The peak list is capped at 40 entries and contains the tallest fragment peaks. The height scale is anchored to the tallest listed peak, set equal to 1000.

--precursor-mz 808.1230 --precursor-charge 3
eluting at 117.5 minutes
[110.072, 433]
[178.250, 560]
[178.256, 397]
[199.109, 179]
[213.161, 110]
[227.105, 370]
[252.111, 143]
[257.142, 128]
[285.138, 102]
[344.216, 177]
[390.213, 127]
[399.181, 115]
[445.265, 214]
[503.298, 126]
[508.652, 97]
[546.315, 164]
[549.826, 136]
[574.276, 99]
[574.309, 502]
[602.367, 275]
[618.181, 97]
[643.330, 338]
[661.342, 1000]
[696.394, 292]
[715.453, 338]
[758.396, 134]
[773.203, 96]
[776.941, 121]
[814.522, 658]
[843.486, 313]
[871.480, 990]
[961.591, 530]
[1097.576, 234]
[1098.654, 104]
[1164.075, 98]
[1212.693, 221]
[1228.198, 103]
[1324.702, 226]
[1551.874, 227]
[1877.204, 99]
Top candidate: [TMT6plex]-NTESPIPELNHFVLVLTNR (confidence 99%)
Modified residues: a TMT 6/10/11-plex tag on the N-terminus; Theoretical neutral mass: 2421.3219 Da; Intensity explained: 81%; Backbone bonds with an ion: 15 of 18; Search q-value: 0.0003; Source protein: Uncharacterized protein (Dhaf_3033, B8FZZ5); Protein positions: 21-39; Taxon: Desulfitobacterium hafniense
Matched peaks: 661.342 -> b4; 871.480 -> b6; 814.522 -> y7; 961.591 -> y8; 574.309 -> b3; 110.072 -> imm. H; 227.105 -> int PE; 715.453 -> y6; 643.330 -> b4-H2O; 843.486 -> a6; 602.367 -> y5; 1097.576 -> b8; 1551.874 -> y13; 1324.702 -> b10; 1212.693 -> y10; 445.265 -> b2; 199.109 -> int PE-CO; 344.216 -> b1; 546.315 -> a3; 252.111 -> int NH; 549.826 -> y9²⁺; 758.396 -> b5; 257.142 -> int HF-CO; 390.213 -> y3; 503.298 -> y4; 399.181 -> int NHF; 213.161 -> int VL; 1098.654 -> y9; 285.138 -> int HF

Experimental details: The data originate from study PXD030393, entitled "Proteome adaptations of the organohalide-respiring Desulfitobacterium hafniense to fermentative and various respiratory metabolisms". Sample source (organism): Desulfitobacterium hafniense DCB-2. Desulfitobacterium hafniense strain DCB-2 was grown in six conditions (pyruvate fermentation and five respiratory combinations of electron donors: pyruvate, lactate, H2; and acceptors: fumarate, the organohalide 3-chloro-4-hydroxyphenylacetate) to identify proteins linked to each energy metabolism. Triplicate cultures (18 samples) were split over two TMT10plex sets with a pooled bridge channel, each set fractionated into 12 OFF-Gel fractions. Conditions of this sample: strain: DCB-2; material: cells; extract: OFF-Gel peptide fraction; fraction: 05. Proteins were cut into peptides with trypsin. Run on Orbitrap Fusion Lumos, fragmented with HCD.